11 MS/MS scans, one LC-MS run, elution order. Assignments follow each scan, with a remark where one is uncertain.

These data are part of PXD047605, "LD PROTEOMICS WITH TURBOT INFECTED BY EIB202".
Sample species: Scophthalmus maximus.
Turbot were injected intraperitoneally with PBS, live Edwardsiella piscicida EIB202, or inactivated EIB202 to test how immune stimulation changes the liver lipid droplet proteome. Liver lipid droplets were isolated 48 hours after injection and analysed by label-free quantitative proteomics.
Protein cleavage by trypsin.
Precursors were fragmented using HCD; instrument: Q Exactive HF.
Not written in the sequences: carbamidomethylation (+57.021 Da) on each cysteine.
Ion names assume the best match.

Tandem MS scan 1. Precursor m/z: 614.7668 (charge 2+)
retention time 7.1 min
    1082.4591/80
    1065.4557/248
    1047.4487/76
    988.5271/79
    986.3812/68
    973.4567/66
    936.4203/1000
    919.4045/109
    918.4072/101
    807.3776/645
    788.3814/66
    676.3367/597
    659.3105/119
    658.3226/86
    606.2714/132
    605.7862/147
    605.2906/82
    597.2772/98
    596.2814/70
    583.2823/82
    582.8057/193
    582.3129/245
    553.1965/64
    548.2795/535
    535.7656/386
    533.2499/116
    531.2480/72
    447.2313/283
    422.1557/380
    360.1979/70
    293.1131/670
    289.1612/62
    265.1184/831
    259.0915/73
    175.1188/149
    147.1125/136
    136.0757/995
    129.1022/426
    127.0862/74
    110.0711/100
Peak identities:
136.0757,Imm-Y
175.1188,y1
259.0915,internal-EE
265.1184,a2
289.1612,y2
293.1131,b2
360.1979,y3
422.1557,b3
447.2313,y4
531.2480,y5-NH3
548.2795,y5
553.1965,b4
658.3226,y6-H2O
659.3105,y6-NH3
676.3367,y6
807.3776,y7
918.4072,y8-H2O
919.4045,y8-H2O M+1
936.4203,y8
1047.4487,y9-H2O
1065.4557,y9
Ranked matches:
1. YEEMQTSANR - near certain, 99%
Calculated monoisotopic mass: 1227.5190 Da

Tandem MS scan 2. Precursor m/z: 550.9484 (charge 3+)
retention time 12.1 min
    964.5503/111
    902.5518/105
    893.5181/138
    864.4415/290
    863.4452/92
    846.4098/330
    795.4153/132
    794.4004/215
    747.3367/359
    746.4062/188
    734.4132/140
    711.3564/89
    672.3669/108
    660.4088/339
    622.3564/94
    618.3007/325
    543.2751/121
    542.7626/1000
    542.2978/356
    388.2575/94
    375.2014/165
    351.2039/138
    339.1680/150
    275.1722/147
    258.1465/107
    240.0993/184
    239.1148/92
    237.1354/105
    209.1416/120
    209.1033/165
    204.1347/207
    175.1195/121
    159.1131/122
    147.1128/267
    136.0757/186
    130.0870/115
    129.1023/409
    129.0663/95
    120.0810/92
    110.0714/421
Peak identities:
129.1023,y1-H2O
130.0870,y1-NH3
136.0757,Imm-Y
147.1128,y1
258.1465,y2-NH3
275.1722,y2
388.2575,y3
622.3564,y5
672.3669,b6
711.3564,y13(2+)
794.4004,y7
Ranked matches:
1. KTAIEEGQGDYALQK - near certain, 99%
Calculated monoisotopic mass: 1649.8261 Da

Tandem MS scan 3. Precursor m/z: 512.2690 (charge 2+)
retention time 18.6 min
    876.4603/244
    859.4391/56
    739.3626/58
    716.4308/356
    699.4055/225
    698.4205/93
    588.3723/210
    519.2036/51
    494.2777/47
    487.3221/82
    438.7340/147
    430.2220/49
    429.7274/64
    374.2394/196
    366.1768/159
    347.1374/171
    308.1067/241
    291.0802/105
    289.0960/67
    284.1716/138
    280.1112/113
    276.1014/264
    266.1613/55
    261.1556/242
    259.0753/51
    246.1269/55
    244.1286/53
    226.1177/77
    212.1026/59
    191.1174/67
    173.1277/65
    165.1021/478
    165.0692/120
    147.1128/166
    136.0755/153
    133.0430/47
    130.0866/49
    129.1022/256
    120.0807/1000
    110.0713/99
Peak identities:
120.0807,Imm-F
129.1022,y1-H2O
130.0866,y1-NH3
133.0430,Imm-C(cam)
147.1128,y1
244.1286,y2-NH3
261.1556,y2
280.1112,a2
289.0960,internal-CQ
308.1067,b2
374.2394,y3
429.7274,y7-H2O(2+)
430.2220,y7-NH3(2+)
438.7340,y7(2+)
487.3221,y4
519.2036,b4-H2O
588.3723,y5
698.4205,y6-H2O
699.4055,y6-NH3
716.4308,y6
859.4391,y7-NH3
876.4603,y7
Ranked matches:
1. FCQTILNK - near certain, 99%
Calculated monoisotopic mass: 1022.5219 Da

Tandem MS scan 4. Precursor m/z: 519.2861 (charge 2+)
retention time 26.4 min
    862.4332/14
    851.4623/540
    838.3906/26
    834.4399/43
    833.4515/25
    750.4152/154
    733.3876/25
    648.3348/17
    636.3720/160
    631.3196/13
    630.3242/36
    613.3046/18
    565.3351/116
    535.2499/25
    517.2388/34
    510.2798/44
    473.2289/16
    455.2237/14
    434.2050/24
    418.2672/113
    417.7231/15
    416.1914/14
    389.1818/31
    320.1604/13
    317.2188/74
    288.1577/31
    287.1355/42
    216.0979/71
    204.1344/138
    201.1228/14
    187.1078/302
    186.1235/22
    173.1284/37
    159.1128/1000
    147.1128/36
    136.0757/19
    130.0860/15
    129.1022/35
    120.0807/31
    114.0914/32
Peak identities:
120.0807,Imm-F
129.1022,y1-H2O
130.0860,y1-NH3
147.1128,y1
159.1128,a2
173.1284,internal-VT-CO
186.1235,y2-H2O
187.1078,b2
201.1228,internal-VT
204.1344,y2
216.0979,internal-TN
287.1355,internal-TNA
288.1577,b3
317.2188,y3
320.1604,internal-AFT
417.7231,y8-NH3(2+)
418.2672,y4
434.2050,internal-TNAF
455.2237,b5-H2O
510.2798,parent-H2O(2+)
565.3351,y5
636.3720,y6
733.3876,y7-NH3
750.4152,y7
833.4515,y8-H2O
834.4399,b8
851.4623,y8
Ranked matches:
1. SVTNAFTIGK - near certain, 99%
Calculated monoisotopic mass: 1036.5553 Da

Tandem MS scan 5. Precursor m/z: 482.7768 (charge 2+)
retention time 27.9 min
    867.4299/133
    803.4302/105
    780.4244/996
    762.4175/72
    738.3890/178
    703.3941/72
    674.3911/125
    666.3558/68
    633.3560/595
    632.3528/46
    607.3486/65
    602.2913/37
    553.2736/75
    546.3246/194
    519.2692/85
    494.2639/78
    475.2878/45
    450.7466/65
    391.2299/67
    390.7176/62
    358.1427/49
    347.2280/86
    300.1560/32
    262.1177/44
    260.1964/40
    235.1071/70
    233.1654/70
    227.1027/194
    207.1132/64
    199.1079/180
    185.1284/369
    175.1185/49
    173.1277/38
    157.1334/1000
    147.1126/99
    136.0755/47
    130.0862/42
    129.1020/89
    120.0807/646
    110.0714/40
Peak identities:
120.0807,Imm-F
129.1020,y1-H2O
130.0862,y1-NH3
147.1126,y1
157.1334,a2
185.1284,b2
207.1132,internal-FS-CO
235.1071,internal-FS
260.1964,y2
347.2280,y3
390.7176,y7(2+)
475.2878,y4
546.3246,y5
633.3560,y6
762.4175,y7-H2O
780.4244,y7
Ranked matches:
1. ALFSAQSIK - near certain, 99%
Calculated monoisotopic mass: 963.5389 Da

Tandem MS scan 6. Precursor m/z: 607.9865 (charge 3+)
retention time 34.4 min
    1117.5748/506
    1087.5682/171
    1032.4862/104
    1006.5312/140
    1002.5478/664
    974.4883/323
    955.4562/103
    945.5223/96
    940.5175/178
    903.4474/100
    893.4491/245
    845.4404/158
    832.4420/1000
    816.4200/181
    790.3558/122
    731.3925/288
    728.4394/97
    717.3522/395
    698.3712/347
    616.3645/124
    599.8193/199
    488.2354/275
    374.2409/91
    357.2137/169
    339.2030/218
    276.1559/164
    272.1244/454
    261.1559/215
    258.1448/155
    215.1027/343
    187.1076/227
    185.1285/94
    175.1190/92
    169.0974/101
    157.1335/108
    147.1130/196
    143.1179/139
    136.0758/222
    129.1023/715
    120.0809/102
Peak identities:
175.1190,y1
717.3522,y6
816.4200,y7
893.4491,b9
1006.5312,b10
Ranked matches:
1. NLTAHVEAGIVGQDLER - very likely, 90%
Calculated monoisotopic mass: 1820.9381 Da
Likely co-fragmented peptide: VDGLTDELINK (2+), giving y1 147.1130, b2 215.1027, y2 261.1559, b3 272.1244, y3 374.2409, y5 616.3645, y6 731.3925, y7 832.4420, y8 945.5223, y9 1002.5478, y10 1117.5748

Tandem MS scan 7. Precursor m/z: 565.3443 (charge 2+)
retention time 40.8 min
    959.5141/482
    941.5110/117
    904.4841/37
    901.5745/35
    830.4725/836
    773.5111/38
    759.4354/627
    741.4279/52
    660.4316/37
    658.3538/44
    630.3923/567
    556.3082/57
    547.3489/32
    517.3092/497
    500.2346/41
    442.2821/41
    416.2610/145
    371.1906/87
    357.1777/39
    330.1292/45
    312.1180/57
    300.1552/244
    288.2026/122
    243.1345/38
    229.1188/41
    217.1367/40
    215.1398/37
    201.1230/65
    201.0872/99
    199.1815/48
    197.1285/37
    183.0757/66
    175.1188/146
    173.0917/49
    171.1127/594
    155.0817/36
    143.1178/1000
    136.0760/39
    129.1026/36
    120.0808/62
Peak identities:
129.1026,y1-H2O
201.1230,a2
229.1188,b2
357.1777,b3
442.2821,y8-H2O(2+)
547.3489,y5
660.4316,y6
773.5111,y7
901.5745,y8
Ranked matches:
1. VEQLIISSIK - very likely, 90%
Calculated monoisotopic mass: 1128.6754 Da

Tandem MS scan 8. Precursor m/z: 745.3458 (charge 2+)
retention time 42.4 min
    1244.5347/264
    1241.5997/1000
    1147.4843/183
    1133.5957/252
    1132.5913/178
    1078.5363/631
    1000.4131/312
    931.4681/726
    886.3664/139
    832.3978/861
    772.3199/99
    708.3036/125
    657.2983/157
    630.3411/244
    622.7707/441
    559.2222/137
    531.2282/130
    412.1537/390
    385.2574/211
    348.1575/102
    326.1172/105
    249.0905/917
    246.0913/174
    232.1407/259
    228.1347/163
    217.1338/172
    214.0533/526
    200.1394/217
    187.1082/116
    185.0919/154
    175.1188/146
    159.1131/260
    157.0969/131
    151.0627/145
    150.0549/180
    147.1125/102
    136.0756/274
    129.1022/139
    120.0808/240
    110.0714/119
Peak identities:
120.0808,Imm-F
136.0756,Imm-Y
159.1131,internal-VS-CO
175.1188,y1
185.0919,b2-CH4SO
187.1082,internal-VS
246.0913,internal-NM
249.0905,b2
348.1575,b3-CH4SO
385.2574,y3
412.1537,b3
531.2282,a4
559.2222,b4
630.3411,y5
832.3978,y7
931.4681,y8
1078.5363,y9
1241.5997,y10
Ranked matches:
1. TM[+15.9949]YFVSDNMPLR - near certain, 99%
Calculated monoisotopic mass: 1488.6741 Da

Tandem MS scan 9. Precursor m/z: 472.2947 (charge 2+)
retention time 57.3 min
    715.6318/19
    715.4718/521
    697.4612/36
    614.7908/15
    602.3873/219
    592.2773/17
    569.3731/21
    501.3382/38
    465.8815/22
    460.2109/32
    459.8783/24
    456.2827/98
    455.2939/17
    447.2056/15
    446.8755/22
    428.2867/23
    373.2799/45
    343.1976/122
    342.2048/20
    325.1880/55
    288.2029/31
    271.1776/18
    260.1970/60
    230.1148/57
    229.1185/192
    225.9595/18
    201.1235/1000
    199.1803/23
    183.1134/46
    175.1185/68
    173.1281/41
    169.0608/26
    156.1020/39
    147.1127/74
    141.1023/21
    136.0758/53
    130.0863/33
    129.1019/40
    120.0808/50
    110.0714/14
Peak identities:
129.1019,y1-H2O
130.0863,y1-NH3
147.1127,y1
201.1235,a2
229.1185,b2
230.1148,internal-TQ
260.1970,y2
325.1880,internal-LTQ-H2O
342.2048,b3
343.1976,internal-LTQ
373.2799,y3
456.2827,internal-ILTQ
501.3382,y4
602.3873,y5
697.4612,y6-H2O
715.4718,y6
Ranked matches:
1. DILTQIIK - near certain, 99%
Calculated monoisotopic mass: 942.5750 Da

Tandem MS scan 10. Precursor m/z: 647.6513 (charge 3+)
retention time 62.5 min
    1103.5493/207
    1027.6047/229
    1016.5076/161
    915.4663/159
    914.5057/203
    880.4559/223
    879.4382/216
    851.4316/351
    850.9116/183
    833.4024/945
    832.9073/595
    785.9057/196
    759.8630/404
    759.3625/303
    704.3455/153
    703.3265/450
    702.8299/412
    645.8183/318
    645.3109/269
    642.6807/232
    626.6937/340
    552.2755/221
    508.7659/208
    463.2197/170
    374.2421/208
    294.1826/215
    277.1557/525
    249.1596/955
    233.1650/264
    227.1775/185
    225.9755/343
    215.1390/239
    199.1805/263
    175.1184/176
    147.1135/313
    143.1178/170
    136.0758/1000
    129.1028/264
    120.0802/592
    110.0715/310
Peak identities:
110.0715,Imm-H
120.0802,Imm-F
136.0758,Imm-Y
175.1184,y1
249.1596,a2
277.1557,b2
374.2421,internal-LFL
508.7659,y8(2+)
552.2755,y9(2+)
645.3109,y11(2+)
645.8183,y11(2+) M+1
702.8299,y12(2+)
703.3265,y12(2+) M+1
759.3625,y13(2+)
759.8630,y13(2+) M+1
832.9073,y14(2+)
833.4024,y14(2+) M+1
1016.5076,y8
1103.5493,y9
Ranked matches:
1. YLFLDGESHFEVELSR - very likely, 90%
Calculated monoisotopic mass: 1939.9316 Da

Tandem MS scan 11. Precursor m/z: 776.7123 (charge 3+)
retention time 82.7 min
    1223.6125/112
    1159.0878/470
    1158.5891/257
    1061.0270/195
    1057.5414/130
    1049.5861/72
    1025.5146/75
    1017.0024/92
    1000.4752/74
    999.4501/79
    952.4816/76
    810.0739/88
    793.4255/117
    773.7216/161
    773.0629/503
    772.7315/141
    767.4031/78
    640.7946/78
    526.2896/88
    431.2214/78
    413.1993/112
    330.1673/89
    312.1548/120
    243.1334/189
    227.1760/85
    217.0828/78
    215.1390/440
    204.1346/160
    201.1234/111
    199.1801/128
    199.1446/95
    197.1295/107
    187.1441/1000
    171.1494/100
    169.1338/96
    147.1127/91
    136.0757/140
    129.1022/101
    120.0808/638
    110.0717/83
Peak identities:
120.0808,Imm-F
129.1022,y1-H2O
147.1127,y1
171.1494,a2
199.1446,b2
793.4255,y7
952.4816,b9
Ranked matches:
1. VVFSGSLDFFSDSFFNSAVQK - toss-up, 60%
2. something else - toss-up, 40%